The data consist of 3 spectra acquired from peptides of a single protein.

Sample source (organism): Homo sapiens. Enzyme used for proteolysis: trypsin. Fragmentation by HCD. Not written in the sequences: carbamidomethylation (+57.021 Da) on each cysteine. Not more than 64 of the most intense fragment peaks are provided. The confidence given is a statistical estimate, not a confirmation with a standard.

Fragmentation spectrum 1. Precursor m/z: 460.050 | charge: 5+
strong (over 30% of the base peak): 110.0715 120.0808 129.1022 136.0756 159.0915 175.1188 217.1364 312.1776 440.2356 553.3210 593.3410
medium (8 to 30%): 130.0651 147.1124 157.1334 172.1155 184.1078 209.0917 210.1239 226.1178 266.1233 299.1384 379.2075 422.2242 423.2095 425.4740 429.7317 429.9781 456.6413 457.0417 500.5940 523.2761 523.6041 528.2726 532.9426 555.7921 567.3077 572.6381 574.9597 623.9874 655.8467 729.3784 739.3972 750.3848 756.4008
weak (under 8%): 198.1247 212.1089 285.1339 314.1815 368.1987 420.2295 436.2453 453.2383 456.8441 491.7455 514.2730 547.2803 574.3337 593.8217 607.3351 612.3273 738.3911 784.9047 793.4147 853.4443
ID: NKALFHQFSLKENWLQHR
Match confidence: 90%
Labelled peaks:
y1 +R 175.1188
y2 +H 312.1776
y3 +Q 440.2356
y4 +L 553.3210
y5 +W 739.3972
y6 +N 853.4443
y7(2+) +E 491.7455
y8(2+) +K 555.7921
y10(2+) +SL 655.8467
y11(2+) +F 729.3784
y12(2+) +Q 793.4147
y13(3+) +H 574.9597
y14(3+) +F 623.9874
b3 +NKA 314.1815
b5 +LF 574.3337
b7(2+) +HQ 420.2295
b10(2+) +FSL 593.8217
y3-18 422.2242
y3-17 423.2095
y3-17(2+) 212.1089
y8-17(2+) 547.2803
y12-17(2+) 784.9047
b2-17 226.1178
b9-18(2+) 528.2726
prec-17(5+) 456.6413
internal-HQ 266.1233
internal-FH 285.1339
internal-LQH 379.2075
imm H 110.0715
imm F 120.0808
imm W 159.0915
prec-17(5+) iso1 456.8441
prec-17(5+) iso2 457.0417

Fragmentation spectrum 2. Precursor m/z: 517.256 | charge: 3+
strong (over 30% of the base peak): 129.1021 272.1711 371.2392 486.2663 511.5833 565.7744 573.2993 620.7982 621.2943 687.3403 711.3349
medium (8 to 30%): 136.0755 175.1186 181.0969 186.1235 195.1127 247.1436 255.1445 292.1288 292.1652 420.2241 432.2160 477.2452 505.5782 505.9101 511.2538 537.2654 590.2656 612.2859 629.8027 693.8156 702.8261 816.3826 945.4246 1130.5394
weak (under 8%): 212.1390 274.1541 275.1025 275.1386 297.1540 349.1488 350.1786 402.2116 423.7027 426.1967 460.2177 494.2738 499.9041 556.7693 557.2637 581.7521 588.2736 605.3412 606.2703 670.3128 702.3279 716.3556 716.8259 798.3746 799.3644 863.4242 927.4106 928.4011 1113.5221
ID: KYQGKEENSDVPR
Match confidence: 99%
Labelled peaks:
y1 +R 175.1186
y2 +P 272.1711
y3 +V 371.2392
y3(2+) 186.1235
y4 +D 486.2663
y5 +S 573.2993
y6 +N 687.3403
y7 +E 816.3826
y8 +E 945.4246
y9(2+) +K 537.2654
y10 +G 1130.5394
y10(2+) 565.7744
y11(2+) +Q 629.8027
y12(2+) +Y 711.3349
b2 +KY 292.1652
b3 +Q 420.2241
b4 +G 477.2452
b5 +K 605.3412
b7 +EE 863.4242
b7(2+) 432.2160
b10(2+) +NSD 590.2656
y2-17 255.1445
y6-17 670.3128
y7-18 798.3746
y7-17 799.3644
y8-18 927.4106
y8-17 928.4011
y10-17 1113.5221
y10-18(2+) 556.7693
y10-17(2+) 557.2637
y11-18(2+) 620.7982
y11-17(2+) 621.2943
y12-18(2+) 702.3279
y12-17(2+) 702.8261
b2-18 274.1541
b2-17 275.1386
b3-18 402.2116
b4-17 460.2177
b7-17(2+) 423.7027
b10-17(2+) 581.7521
prec-18(3+) 511.2538
prec-17(3+) 511.5833
internal-YQ 292.1288
internal-YQG 349.1488
imm Y 136.0755

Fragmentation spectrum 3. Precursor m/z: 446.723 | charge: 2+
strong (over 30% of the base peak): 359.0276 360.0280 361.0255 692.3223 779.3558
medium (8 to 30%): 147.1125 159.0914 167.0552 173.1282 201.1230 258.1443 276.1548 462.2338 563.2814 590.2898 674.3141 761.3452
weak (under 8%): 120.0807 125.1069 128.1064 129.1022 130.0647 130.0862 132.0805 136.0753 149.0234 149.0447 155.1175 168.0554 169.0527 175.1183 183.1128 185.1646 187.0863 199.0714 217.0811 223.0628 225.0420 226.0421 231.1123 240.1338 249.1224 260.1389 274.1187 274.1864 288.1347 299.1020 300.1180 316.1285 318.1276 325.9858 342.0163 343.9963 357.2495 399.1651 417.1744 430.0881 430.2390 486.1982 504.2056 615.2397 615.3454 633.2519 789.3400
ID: LSQ(deam)TWEK
Match confidence: 99%
Labelled peaks:
y1 +K 147.1125
y2 +E 276.1548
y3 +W 462.2338
y4 +T 563.2814
y5 +Q(deam) 692.3223
y6 +S 779.3558
b2 +LS 201.1230
y1-18 129.1022
y1-17 130.0862
y2-18 258.1443
y5-18 674.3141
y6-18 761.3452
b2-18 183.1128
a2 173.1282
internal-SQ(deam)-18 199.0714
internal-SQ(deam) 217.0811
internal-TW-28 260.1389
internal-TW 288.1347
internal-SQ(deam)T-18 300.1180
internal-WE 316.1285
internal-SQ(deam)T 318.1276
internal-Q(deam)TW-18 399.1651
internal-Q(deam)TW 417.1744
internal-SQ(deam)TW 504.2056
imm W 159.0914

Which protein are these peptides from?
Rap guanine nucleotide exchange factor 5 (RAPGEF5, Q92565).

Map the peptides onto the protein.
KYQGKEENSDVPR (130-142), NKALFHQFSLKENWLQHR (217-234), LSQTWEK (451-457).

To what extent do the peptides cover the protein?
7%, that is 38 of 580 residues.